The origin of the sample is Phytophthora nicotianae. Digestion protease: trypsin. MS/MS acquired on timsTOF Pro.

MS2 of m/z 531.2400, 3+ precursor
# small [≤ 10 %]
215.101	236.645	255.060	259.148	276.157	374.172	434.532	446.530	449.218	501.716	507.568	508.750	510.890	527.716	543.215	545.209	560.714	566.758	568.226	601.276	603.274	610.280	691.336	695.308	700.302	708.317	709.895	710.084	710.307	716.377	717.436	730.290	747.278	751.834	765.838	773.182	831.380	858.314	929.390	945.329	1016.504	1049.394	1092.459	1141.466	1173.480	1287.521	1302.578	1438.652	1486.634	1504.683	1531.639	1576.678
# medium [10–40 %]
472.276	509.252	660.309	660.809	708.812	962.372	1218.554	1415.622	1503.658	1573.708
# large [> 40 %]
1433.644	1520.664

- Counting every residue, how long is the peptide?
  Residues: 15.

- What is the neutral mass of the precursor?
  Using (m/z − 1.00728) × 3, the mass is 1590.698 Da.

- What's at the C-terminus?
  Lysine, K.

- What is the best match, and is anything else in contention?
  - ASNTSDGKDEDPVEK - 0.99

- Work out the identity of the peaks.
  * 276.157 = y2
* 472.276 = y4
* 236.645 = y4²⁺
* 831.380 = y7
* 1016.504 = y9
* 508.750 = y9²⁺
* 1218.554 = y11
* 660.309 = y12²⁺
* 1433.644 = y13
* 1520.664 = y14
* 507.568 = y14³⁺
* 374.172 = b4
* 560.714 = b11²⁺
* 601.276 = y11-NH3²⁺
* 1302.578 = y12-NH3
* 1415.622 = y13-H2O
* 708.317 = y13-H2O²⁺
* 708.812 = y13-NH3²⁺
* 1503.658 = y14-NH3
* 751.834 = y14-H2O²⁺
* 660.809 = y12²⁺ iso1